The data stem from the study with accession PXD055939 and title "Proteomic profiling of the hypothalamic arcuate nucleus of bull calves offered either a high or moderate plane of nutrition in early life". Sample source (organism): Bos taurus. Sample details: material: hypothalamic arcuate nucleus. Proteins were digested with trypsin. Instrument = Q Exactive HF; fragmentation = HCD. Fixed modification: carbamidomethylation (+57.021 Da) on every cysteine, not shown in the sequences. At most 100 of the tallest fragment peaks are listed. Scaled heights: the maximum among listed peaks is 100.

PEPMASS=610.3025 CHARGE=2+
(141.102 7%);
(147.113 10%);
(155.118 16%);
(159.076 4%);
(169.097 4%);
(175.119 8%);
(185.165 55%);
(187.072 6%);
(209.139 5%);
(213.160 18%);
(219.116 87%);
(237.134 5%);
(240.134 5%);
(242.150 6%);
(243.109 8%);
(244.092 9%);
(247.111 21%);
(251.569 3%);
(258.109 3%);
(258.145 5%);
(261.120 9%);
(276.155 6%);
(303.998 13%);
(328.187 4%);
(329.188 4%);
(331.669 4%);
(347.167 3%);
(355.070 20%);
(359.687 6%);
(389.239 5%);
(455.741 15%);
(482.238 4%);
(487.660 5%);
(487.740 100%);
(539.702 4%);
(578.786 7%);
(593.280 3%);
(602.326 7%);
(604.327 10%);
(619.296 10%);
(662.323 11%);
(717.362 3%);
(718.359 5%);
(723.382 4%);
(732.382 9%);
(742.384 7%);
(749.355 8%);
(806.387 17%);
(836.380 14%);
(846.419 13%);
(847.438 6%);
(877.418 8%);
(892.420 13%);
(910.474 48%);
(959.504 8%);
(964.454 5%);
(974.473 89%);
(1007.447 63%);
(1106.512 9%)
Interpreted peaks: 147.113 -> y1 +K, 276.155 -> y2 +E, 389.239 -> y3 +L, 604.327 -> y5 +SQ, 732.382 -> y6 +Q, 892.420 -> y7 +C, 1007.447 -> y8 +D, 1106.512 -> y9 +V, 213.160 -> b2 +LV, 328.187 -> b3 +D, 258.145 -> y2-H2O, 185.165 -> a2
Best match: LVDCQSQLEK
Match probability: 99%
Elemental formula: C50H86N14O19S; Intensity explained: 24%; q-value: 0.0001; From protein: Utrophin (UTRN, A0AAA9TJR2); Measured neutral mass: 1218.590 Da
Likely interfering peptide: DAAQSSPAFGDR (2+, m/z 611.28): 175.119 -> y1, 187.072 -> b2, 258.109 -> b3, 347.167 -> y3, 662.323 -> y6, 749.355 -> y7, 964.454 -> y9